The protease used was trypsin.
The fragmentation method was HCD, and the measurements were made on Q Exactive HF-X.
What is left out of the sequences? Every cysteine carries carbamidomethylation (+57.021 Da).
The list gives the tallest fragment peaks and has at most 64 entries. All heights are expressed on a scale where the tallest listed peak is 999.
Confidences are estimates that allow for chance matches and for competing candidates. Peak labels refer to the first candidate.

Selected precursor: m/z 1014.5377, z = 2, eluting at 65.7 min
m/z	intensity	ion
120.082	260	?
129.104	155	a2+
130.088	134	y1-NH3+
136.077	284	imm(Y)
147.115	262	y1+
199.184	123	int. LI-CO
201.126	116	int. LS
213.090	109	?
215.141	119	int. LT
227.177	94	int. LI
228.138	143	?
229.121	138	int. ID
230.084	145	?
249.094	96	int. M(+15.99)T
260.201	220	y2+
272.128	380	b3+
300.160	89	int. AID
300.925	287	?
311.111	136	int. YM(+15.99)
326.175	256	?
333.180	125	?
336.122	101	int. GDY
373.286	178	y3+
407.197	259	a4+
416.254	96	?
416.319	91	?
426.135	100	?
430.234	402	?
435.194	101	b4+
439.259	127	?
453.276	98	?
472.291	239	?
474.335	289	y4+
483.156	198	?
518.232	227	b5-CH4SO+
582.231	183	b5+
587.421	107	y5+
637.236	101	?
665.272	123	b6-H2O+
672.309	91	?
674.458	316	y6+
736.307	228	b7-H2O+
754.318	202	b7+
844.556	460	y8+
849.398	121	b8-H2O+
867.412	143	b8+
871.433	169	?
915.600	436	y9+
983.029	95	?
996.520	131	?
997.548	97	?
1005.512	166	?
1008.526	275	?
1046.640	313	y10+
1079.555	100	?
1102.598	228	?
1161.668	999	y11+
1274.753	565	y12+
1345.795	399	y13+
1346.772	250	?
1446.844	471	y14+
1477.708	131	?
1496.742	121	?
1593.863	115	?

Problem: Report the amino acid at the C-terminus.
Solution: K = lysine.

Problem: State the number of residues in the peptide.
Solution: Length: 19 residues.

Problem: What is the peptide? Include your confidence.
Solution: VGDYM(+15.99)TAIDMAGLSLTLIK
P(correct): 0.99
Other candidates: -

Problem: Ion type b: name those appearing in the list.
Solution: b3, b4, b5, b7 and b8.

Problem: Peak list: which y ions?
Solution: y1, y2, y3, y4, y5, y6, y8, y9, y10, y11, y12, y13 and y14.

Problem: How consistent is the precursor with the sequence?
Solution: The calculated m/z is 1014.5232, so the error is +14.3 ppm.

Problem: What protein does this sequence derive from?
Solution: Dihydroxyacetone kinase subunit DhaK (dhaK, A0AAW9KC19, Carnobacterium maltaromaticum), residues 292 to 310.